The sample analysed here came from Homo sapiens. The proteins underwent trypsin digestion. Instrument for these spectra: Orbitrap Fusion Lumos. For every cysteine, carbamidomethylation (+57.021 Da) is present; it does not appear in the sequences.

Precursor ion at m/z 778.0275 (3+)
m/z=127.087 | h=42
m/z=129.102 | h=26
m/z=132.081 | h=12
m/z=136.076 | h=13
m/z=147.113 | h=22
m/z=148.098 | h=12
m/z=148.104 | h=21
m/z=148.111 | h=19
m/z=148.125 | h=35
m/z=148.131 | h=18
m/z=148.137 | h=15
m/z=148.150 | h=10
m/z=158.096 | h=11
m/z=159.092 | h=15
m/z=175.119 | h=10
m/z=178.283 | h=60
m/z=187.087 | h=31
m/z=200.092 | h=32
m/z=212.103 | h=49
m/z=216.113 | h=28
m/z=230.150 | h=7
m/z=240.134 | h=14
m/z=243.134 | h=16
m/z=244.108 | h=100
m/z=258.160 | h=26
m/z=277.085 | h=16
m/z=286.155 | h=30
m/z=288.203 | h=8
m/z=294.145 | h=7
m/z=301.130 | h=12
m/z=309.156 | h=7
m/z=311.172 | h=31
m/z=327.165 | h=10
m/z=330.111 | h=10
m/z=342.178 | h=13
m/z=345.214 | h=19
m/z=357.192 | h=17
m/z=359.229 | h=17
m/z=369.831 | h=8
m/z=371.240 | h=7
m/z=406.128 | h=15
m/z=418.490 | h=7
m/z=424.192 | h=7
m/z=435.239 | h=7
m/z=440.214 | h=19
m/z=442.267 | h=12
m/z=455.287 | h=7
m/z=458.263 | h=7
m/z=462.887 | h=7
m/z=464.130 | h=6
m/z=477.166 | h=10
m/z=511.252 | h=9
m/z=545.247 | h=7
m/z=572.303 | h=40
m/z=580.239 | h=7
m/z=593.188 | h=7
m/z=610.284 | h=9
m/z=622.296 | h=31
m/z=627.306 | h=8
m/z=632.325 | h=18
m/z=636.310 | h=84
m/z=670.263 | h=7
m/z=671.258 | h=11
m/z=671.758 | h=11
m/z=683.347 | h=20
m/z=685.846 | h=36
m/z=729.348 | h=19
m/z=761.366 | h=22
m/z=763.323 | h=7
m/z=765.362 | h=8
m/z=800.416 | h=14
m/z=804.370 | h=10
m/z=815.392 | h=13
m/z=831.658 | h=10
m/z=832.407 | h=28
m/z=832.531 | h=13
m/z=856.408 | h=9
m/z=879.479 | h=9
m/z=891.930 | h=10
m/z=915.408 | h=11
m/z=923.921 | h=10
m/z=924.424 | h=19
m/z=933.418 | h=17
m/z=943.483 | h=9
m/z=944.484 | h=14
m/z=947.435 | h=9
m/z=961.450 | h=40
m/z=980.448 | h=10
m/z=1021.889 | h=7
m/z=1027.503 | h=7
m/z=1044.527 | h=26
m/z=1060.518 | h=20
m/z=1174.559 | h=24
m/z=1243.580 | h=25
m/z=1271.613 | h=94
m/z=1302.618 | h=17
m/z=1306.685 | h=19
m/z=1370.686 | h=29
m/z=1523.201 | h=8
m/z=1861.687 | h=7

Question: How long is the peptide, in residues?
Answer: It has 20 residues.

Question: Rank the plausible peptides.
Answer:
#1 GWLEAM[Oxidation]EEPTQTGSNLHM[Oxidation]LR (prob. 0.99)

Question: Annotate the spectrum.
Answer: 159.09 is W immonium | 175.12 is y1 | 216.11 is a2 | 244.11 is b2 | 288.20 is y2 | 357.19 is b3 | 371.24 is y3-CH4SO | 435.24 is y3 | 572.30 is y4 | 685.85 is y12^2 | 879.48 is y8-CH4SO | 891.93 is y16-CH4SO^2 | 915.41 is y16-NH3^2 | 923.92 is y16^2 | 924.42 is y16^2+i | 943.48 is y8 | 1027.50 is y9-NH3 | 1044.53 is y9 | 1306.69 is y12-CH4SO | 1370.69 is y12

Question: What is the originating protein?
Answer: Cullin-associated NEDD8-dissociated protein 2 (CAND2, O75155), residues 412 to 431.

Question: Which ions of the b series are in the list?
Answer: b2 and b3.

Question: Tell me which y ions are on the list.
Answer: y1, y2, y3, y4, y8, y9, y12 and y16.

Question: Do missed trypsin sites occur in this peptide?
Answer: Zero missed sites.